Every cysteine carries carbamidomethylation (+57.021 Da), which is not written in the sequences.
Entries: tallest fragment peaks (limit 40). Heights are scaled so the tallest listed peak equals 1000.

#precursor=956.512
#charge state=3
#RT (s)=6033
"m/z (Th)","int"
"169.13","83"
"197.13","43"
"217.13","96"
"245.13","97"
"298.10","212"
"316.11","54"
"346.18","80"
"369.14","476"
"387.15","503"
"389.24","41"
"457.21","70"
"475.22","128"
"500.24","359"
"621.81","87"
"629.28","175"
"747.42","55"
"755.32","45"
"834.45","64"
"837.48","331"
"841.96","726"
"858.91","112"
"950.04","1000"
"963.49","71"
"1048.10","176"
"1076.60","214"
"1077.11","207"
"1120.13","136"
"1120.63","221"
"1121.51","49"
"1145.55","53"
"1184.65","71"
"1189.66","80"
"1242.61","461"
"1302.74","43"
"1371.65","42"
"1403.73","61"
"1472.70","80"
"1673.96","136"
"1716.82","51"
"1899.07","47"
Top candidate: (ac)-GESALESGPVPGAPGGGPVHAVTVVTLLEK
Match confidence: 0.90
Monoisotopic mass: 2866.5076 Da
Cleavages seen: 8 of 29
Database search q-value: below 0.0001
Residues the ladder does not order: G1-S3, S7-G8, P9-V10, P11-A13, P14-L27, L28-K30
Assigned peaks: internal PV-CO = 169.13 | internal PV = 197.13 | b3-H2O = 298.10 | b3 = 316.11 | b4-H2O = 369.14 | b4 = 387.15 | y3 = 389.24 | b5 = 500.24 | b6 = 629.28 | b8-H2O = 755.32 | y17++ = 837.48 | y20++ = 950.04 | y22++ = 1048.10 | y24++ = 1120.13 | y24++ M+1 = 1120.63 | y25++ = 1184.65 | y17 = 1673.96 | y20 = 1899.07
Probable co-eluting peptide: ETPPDALILESPFTNIR, charge 2, m/z 957.01; its peaks: y6 = 747.42 | y7 = 834.45 | y8 = 963.49 | y10 = 1189.66 | y11 = 1302.74

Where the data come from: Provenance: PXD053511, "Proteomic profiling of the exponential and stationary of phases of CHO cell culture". This sample is of Cricetulus griseus origin. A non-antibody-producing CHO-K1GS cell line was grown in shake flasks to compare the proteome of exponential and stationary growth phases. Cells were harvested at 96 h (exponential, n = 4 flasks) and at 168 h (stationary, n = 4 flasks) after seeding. Sample conditions: strain: CHO-K1GS (non-antibody producing); material: cell pellet; medium: CD FortiCHO with 4 mM L-glutamine; treatment: cycloheximide before harvest; dose: 100 µg/ml for 5 min; time: 96 h (exponential phase). The protein sample was treated with trypsin for digestion. The instrument in this experiment was Orbitrap Eclipse; ions were fragmented by HCD.